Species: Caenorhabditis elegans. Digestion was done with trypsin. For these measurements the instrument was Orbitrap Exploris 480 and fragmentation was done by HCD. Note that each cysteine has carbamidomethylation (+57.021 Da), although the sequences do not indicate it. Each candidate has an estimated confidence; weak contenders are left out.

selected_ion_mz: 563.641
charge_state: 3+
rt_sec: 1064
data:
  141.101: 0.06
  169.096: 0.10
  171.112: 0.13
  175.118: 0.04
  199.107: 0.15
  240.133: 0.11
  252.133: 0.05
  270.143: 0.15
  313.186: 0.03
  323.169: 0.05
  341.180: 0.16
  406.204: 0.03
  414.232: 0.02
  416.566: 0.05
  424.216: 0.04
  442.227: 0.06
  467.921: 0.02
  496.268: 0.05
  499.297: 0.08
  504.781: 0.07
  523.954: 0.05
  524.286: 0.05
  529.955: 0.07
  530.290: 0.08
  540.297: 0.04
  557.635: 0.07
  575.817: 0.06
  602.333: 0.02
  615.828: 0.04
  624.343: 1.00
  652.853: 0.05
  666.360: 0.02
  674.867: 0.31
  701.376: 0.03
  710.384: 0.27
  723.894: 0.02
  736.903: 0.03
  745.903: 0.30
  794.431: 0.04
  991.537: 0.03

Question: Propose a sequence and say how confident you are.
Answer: TPAATPAAPPTRPTPSR, 0.99

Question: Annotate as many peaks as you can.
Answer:
* 175.118 = y1+
* 504.781 = y9++
* 540.297 = y10++
* 575.817 = y11++
* 624.343 = y12++
* 674.867 = y13++
* 710.384 = y14++
* 745.903 = y15++
* 794.431 = y16++
* 529.955 = y16+++
* 199.107 = b2+
* 270.143 = b3+
* 341.180 = b4+
* 442.227 = b5+
* 496.268 = y9-NH3++
* 615.828 = y12-NH3++
* 701.376 = y14-H2O++
* 736.903 = y15-H2O++
* 252.133 = b3-H2O+
* 323.169 = b4-H2O+
* 424.216 = b5-H2O+
* 171.112 = a2+
* 313.186 = a4+
* 414.232 = a5+
* 557.635 = prec-H2O+++
* 141.101 = internal-PA-CO
* 169.096 = internal-PA
* 240.133 = internal-PAA
* 530.290 = y16+++ 13C